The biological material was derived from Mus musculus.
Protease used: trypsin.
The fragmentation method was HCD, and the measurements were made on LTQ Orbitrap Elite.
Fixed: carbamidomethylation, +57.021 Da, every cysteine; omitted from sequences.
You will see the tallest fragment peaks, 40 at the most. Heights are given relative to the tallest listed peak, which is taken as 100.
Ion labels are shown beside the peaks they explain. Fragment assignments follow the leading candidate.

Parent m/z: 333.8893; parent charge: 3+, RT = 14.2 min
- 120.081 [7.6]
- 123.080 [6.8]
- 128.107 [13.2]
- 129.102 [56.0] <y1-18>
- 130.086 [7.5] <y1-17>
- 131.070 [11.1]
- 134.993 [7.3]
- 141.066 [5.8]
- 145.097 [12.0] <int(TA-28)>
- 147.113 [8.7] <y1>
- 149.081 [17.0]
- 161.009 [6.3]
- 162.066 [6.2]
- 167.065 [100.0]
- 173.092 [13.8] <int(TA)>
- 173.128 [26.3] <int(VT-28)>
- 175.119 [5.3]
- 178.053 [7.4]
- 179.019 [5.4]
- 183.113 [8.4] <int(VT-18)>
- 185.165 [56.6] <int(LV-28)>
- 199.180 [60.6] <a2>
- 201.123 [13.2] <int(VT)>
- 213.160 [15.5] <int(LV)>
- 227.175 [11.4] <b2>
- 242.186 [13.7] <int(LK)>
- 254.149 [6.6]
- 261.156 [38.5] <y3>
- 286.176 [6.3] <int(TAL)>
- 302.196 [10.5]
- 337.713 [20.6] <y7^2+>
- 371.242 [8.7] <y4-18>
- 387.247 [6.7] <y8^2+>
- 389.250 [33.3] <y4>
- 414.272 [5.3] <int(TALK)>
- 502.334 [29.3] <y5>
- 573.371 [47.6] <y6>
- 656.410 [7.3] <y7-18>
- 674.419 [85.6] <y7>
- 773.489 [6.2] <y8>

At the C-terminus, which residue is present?
That is lysine (K).

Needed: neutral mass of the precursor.
First m/z − 1.00728, then × 3: 998.646 Da.

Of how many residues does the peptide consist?
Peptide length = 10 residues.

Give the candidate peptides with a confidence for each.
LLVTALKGGK
Certainty: 0.99